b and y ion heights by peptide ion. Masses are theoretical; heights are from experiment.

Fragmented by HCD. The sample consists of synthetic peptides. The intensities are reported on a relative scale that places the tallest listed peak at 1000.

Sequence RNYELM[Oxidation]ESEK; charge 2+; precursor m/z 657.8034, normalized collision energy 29
(147.113, 1000) <y1>;
(276.155, 438) <y2>;
(363.187, 898) <y3>;
(412.192, 300) <b6^2>;
(434.215, 44) <b3>;
(476.713, 57) <b7^2>;
(492.230, 280) <y4>;
(520.229, 48) <b8^2>;
(563.257, 698) <b4>;
(639.265, 69) <y5>;
(676.341, 808) <b5>;
(752.349, 167) <y6>;
(823.377, 405) <b6>;
(952.419, 613) <b7>;
(1039.451, 350) <b8>;
(1158.498, 36) <y9>;
(1168.494, 775) <b9>

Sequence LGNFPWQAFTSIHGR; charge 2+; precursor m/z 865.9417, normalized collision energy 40
(171.113, 385) <b2>;
(175.119, 458) <y1>;
(232.140, 336) <y2>;
(285.156, 820) <b3>;
(369.199, 377) <y3>;
(432.224, 72) <b4>;
(482.283, 122) <y4>;
(569.315, 217) <y5>;
(670.363, 332) <y6>;
(817.432, 485) <y7>;
(888.469, 909) <y8>;
(1016.527, 673) <y9>;
(1202.607, 384) <y10>;
(1299.659, 1000) <y11>

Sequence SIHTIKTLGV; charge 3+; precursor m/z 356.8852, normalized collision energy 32
(118.086, 1000) <y1>;
(175.108, 413) <y2>;
(201.123, 182) <b2>;
(338.182, 754) <b3>;
(434.766, 126) <y8^2>;
(439.230, 677) <b4>;
(517.334, 251) <y5>;
(552.314, 232) <b5>;
(680.409, 64) <b6>;
(731.466, 70) <y7>

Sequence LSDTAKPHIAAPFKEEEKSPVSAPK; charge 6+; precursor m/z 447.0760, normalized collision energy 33
(147.113, 187) <y1>;
(201.123, 620) <b2>;
(244.166, 1000) <y2>;
(251.155, 52) <y5^2>;
(299.682, 245) <y6^2>;
(315.203, 127) <y3>;
(316.150, 25) <b3>;
(321.847, 12) <b9^3>;
(343.198, 44) <y7^2>;
(345.526, 18) <b10^3>;
(402.235, 549) <y4>;
(407.245, 20) <y8^2>;
(425.725, 180) <b8^2>;
(471.766, 14) <y9^2>;
(482.267, 34) <b9^2>;
(501.303, 153) <y5>;
(517.785, 58) <b10^2>;
(524.947, 90) <y14^3>;
(536.288, 61) <y10^2>;
(536.291, 61) <b15^3>;
(548.626, 34) <y15^3>;
(553.304, 50) <b11^2>;
(572.305, 49) <y16^3>;
(598.356, 308) <y6>;
(600.809, 63) <y11^2>;
(616.330, 15) <b6>;
(622.320, 38) <b17^3>;
(655.686, 31) <y18^3>;
(664.856, 66) <y12^2>;
(685.388, 107) <y7>;
(688.037, 42) <y19^3>;
(754.414, 15) <y21^3>;
(786.917, 119) <y14^2>;
(813.483, 32) <y8>;
(822.436, 39) <y15^2>;
(850.442, 41) <b8>;
(857.954, 58) <y16^2>;
(914.496, 17) <y17^2>;
(942.525, 16) <y9>;
(1071.568, 14) <y10>;
(1200.611, 17) <y11>

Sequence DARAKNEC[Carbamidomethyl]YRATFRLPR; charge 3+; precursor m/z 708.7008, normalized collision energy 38
(175.119, 1000) <y1>;
(187.071, 243) <b2>;
(272.172, 350) <y2>;
(343.172, 259) <b3>;
(385.256, 173) <y3>;
(393.199, 52) <b7^2>;
(414.210, 80) <b4>;
(430.759, 52) <y7^2>;
(473.214, 53) <b8^2>;
(542.305, 59) <b5>;
(632.796, 80) <b10^2>;
(656.347, 290) <b6>;
(670.356, 527) <y10^2>;
(785.390, 194) <b7>;
(791.899, 161) <y12^2>

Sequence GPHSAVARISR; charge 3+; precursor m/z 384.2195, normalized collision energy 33
(155.081, 61) <b2>;
(175.119, 190) <y1>;
(262.151, 78) <y2>;
(292.140, 40) <b3>;
(351.224, 35) <y6^2>;
(375.235, 94) <y3>;
(386.743, 190) <y7^2>;
(430.259, 1000) <y8^2>;
(498.789, 618) <y9^2>;
(772.479, 25) <y7>;
(859.511, 39) <y8>

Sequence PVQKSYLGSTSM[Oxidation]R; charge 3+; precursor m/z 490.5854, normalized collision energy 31
(175.119, 92) <y1>;
(197.128, 291) <b2>;
(205.097, 21) <y3^2>;
(255.621, 23) <y4^2>;
(299.137, 37) <y5^2>;
(322.154, 36) <y2>;
(325.187, 138) <b3>;
(352.192, 97) <b6^2>;
(384.189, 52) <y7^2>;
(408.734, 81) <b7^2>;
(409.186, 164) <y3>;
(437.245, 20) <b8^2>;
(453.282, 50) <b4>;
(510.234, 245) <y4>;
(540.314, 55) <b5>;
(573.285, 165) <y10^2>;
(597.266, 298) <y5>;
(637.314, 175) <y11^2>;
(648.319, 30) <b12^2>;
(654.288, 1000) <y6>;
(686.848, 227) <y12^2>;
(703.377, 179) <b6>;
(767.372, 169) <y7>;
(816.461, 32) <b7>;
(873.483, 33) <b8>;
(930.435, 42) <y8>;
(1017.467, 121) <y9>

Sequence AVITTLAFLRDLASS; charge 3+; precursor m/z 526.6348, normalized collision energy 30
(106.050, 1000) <y1>;
(171.113, 964) <b2>;
(193.082, 879) <y2>;
(284.197, 231) <b3>;
(385.245, 158) <b4>;
(486.292, 130) <b5>;
(599.376, 107) <b6>;
(648.331, 197) <y6>;
(761.415, 124) <y7>;
(817.482, 101) <b8>;
(908.484, 467) <y8>;
(979.521, 375) <y9>;
(1201.694, 301) <b11>

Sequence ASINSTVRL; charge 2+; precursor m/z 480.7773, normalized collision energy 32
(132.102, 34) <y1>;
(159.076, 83) <b2>;
(272.160, 9) <b3>;
(288.203, 51) <y2>;
(345.201, 4) <y6^2>;
(386.203, 7) <b4>;
(387.271, 68) <y3>;
(401.743, 7) <y7^2>;
(488.319, 123) <y4>;
(575.351, 412) <y5>;
(689.394, 1000) <y6>;
(802.478, 184) <y7>;
(829.453, 6) <b8>;
(889.510, 60) <y8>

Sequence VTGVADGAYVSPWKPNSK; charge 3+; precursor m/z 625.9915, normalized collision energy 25
(147.113, 192) <y1>;
(201.123, 896) <b2>;
(234.145, 67) <y2>;
(258.145, 214) <b3>;
(348.188, 94) <y3>;
(357.213, 138) <b4>;
(428.737, 78) <y7^2>;
(445.241, 324) <y4>;
(472.253, 91) <y8^2>;
(600.299, 80) <b7>;
(603.319, 148) <y10^2>;
(667.349, 311) <y12^2>;
(671.336, 260) <b8>;
(724.862, 308) <y13^2>;
(760.381, 966) <y14^2>;
(809.915, 198) <y15^2>;
(838.426, 1000) <y16^2>;
(856.468, 228) <y7>;
(888.949, 349) <y17^2>;
(943.500, 288) <y8>;
(1042.568, 96) <y9>

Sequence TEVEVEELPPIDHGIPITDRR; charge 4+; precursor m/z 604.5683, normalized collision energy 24
(166.114, 48) <y2^2>;
(175.119, 20) <y1>;
(231.098, 440) <b2>;
(330.166, 121) <b3>;
(331.220, 19) <y2>;
(379.219, 24) <y6^2>;
(459.209, 143) <b4>;
(463.925, 27) <y12^3>;
(496.276, 869) <y13^3>;
(532.802, 85) <y9^2>;
(533.970, 75) <y14^3>;
(547.295, 75) <y4>;
(558.277, 76) <b5>;
(576.985, 35) <y15^3>;
(590.315, 32) <y10^2>;
(619.999, 119) <y16^3>;
(646.857, 19) <y11^2>;
(653.022, 136) <y17^3>;
(687.320, 33) <b6>;
(695.383, 232) <y12^2>;
(696.036, 50) <y18^3>;
(729.059, 105) <y19^3>;
(743.910, 1000) <y13^2>;
(800.452, 119) <y14^2>;
(816.362, 84) <b7>;
(864.973, 115) <y15^2>;
(929.495, 111) <y16^2>;
(979.029, 61) <y17^2>;
(1043.550, 5) <y18^2>;
(1064.596, 23) <y9>;
(1157.605, 9) <y20^2>

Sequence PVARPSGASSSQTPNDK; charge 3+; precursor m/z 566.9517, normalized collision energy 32
(147.113, 172) <y1>;
(197.128, 200) <b2>;
(368.709, 168) <b8^2>;
(412.225, 229) <b9^2>;
(455.741, 143) <b10^2>;
(473.235, 662) <y4>;
(563.286, 162) <b12^2>;
(574.283, 437) <y5>;
(702.342, 152) <y6>;
(736.410, 348) <b8>;
(751.863, 1000) <y15^2>;
(789.374, 332) <y7>;
(801.398, 696) <y16^2>;
(823.442, 225) <b9>;
(876.406, 225) <y8>;
(910.474, 146) <b10>